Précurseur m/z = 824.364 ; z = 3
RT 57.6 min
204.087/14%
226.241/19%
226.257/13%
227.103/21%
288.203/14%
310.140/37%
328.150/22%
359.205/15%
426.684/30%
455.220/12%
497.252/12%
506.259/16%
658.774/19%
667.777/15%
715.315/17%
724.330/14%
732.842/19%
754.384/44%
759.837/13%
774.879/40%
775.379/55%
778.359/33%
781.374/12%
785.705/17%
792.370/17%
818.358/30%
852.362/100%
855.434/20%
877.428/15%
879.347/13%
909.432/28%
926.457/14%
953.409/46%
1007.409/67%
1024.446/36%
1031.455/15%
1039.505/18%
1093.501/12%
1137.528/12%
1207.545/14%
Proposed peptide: S[Phospho]PEKEEVQPETLATPTQS[Phospho]PSR
Match confidence: 0.85
Alternative assignments: S[Phospho]PEKEEVQPETLATPT[Phospho]QSPSR (0.05)
These differ only in where the modification sits.
Modified residues: phosphorylation on S1 and phosphorylation on S18; Elemental formula: C97H161N27O44P2; Calculated monoisotopic mass: 2470.0666 Da; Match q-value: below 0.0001; Residues the ladder does not order: S1-E3, K4-V7, P9-T11, P15-S18, P19-R21
Explained peaks (top candidate):
204.087/14% = unassigned
226.241/19% = unassigned
226.257/13% = unassigned
227.103/21% = internal PE
288.203/14% = unassigned
310.140/37% = internal PET-H2O
328.150/22% = internal PET
359.205/15% = y3
426.684/30% = y7²⁺
455.220/12% = b8-H3PO4²⁺
497.252/12% = unassigned
506.259/16% = unassigned
658.774/19% = b11-H2O²⁺
667.777/15% = b11²⁺
715.315/17% = b12-H2O²⁺
724.330/14% = b12²⁺
732.842/19% = y13²⁺
754.384/44% = y7-H3PO4
759.837/13% = b13²⁺
774.879/40% = unassigned
775.379/55% = unassigned
778.359/33% = unassigned
781.374/12% = b7-H3PO4
785.705/17% = unassigned
792.370/17% = unassigned
818.358/30% = parent-H2O³⁺
852.362/100% = y7
855.434/20% = y8-H3PO4
877.428/15% = unassigned
879.347/13% = b7
909.432/28% = unassigned
926.457/14% = y9-H3PO4
953.409/46% = y8
1007.409/67% = b8
1024.446/36% = y9
1031.455/15% = unassigned
1039.505/18% = y18²⁺
1093.501/12% = unassigned
1137.528/12% = y10
1207.545/14% = unassigned

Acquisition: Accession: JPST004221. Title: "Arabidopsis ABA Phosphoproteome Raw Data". The sample originates from Arabidopsis thaliana. Sample details: strain: Col-0; genotype: wild type; material: shoot; treatment: abscisic acid (ABA); dose: 50 µM; time: 90 min; extract: phosphopeptide enrichment (HAMMOC). Proteins were cut into peptides with trypsin. The peptide ions were fragmented by HCD; the mass spectrometer was Q Exactive.